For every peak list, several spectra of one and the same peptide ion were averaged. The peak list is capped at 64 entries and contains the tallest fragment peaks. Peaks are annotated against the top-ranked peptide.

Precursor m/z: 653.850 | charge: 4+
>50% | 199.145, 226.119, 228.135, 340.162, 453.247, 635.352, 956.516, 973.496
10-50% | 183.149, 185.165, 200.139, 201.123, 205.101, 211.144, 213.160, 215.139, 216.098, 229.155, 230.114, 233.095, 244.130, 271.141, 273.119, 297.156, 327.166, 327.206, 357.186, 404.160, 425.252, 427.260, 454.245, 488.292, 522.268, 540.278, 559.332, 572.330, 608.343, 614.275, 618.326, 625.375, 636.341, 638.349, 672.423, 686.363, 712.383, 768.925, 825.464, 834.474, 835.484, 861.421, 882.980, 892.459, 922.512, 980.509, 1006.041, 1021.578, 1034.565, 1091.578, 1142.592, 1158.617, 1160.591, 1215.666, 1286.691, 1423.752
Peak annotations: y4 488.292, y5 559.332, y6 672.423, y7 835.484, y8 922.512, y9 1021.578, y10 1158.617, y11 1215.666, y11(2+) 608.343, y12 1286.691, y13 1423.752, y13(2+) 712.383, y14(2+) 768.925, y15(2+) 825.464, y16(2+) 882.980, y17(2+) 956.516, y18(2+) 1006.041, y19(2+) 1034.565, y20(2+) 1091.578, b2 199.145, y8-NH3(2+) 453.247, y12-NH3(2+) 635.352, int(MT-CO) 205.101, int(TN) 216.098, int(MT) 233.095, int(NGV) 271.141, int(TNG) 273.119, int(MTNG) 404.160
Candidate: VVMTNGVFDILHAGHVSYLANARK (99%)
Calculated mass: 2611.3693 Da
Intensity explained: 48%
Protein: Bifunctional protein HldE (hldE, P76658)
Protein positions: 342-365
Taxon: Escherichia coli
Order not fixed by the main ion series: M3-T4, N21-K24

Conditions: In terms of species, the sample is from Escherichia coli. Fragmentation mode: HCD.